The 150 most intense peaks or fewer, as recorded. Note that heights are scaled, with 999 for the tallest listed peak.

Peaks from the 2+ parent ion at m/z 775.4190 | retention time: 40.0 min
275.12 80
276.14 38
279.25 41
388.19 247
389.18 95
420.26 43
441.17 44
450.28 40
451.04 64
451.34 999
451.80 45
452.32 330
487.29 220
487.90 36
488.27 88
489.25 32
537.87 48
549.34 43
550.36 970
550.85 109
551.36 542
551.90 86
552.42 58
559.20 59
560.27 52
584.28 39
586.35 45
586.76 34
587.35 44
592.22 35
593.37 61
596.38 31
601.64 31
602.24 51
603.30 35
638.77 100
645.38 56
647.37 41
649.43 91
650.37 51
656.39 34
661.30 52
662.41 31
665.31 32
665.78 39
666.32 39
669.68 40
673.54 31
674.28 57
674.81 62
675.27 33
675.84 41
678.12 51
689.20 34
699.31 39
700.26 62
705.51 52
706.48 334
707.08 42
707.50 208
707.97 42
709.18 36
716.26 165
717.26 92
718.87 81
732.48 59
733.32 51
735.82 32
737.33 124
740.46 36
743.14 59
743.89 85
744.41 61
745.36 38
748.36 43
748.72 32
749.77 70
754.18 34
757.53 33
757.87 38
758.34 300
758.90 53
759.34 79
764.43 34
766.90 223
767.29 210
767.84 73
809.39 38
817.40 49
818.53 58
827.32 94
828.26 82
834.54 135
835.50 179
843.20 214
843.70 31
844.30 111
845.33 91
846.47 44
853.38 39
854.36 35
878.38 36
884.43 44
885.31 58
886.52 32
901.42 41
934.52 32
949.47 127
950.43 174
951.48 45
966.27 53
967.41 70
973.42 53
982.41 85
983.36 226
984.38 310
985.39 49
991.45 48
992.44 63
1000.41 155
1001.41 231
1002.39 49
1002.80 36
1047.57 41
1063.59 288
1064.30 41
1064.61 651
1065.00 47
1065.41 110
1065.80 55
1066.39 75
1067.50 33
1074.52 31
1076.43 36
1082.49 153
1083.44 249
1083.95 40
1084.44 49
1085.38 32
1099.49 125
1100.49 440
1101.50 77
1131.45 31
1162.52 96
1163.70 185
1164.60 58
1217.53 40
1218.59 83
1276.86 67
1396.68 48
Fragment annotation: 275.12 is b2, 388.19 is b3, 451.34 is y1, 487.29 is b4, 550.36 is y2, 584.28 is b5-NH3, 649.43 is y3, 650.37 is y3 13C, 699.31 is b6-NH3, 706.48 is y4, 716.26 is b6, 717.26 is b6 13C, 718.87 is y10++, 827.32 is b7-NH3, 834.54 is y5, 884.43 is b8-NH3, 901.42 is b8, 949.47 is y6, 982.41 is b9-H2O, 983.36 is b9-NH3, 1000.41 is b9, 1063.59 is y7, 1082.49 is b10-NH3, 1099.49 is b10, 1162.52 is y8
Best match: NC[Carbamidomethyl]LVNDQGVVK[TMTpro] [99%]
Modified residues: carbamidomethylation on C2 and a TMTpro tag on K11 | Molecular formula: C59[13C]7H113N17[15N]2O21S | Error: -1.3 ppm | Backbone bonds with an ion: 10 of 10 | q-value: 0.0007 | Residues the ladder does not order: none

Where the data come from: This sample is of Homo sapiens origin. enzyme=trypsin. Fragmentation = CID. Fragment tolerance: 0.5 m/z.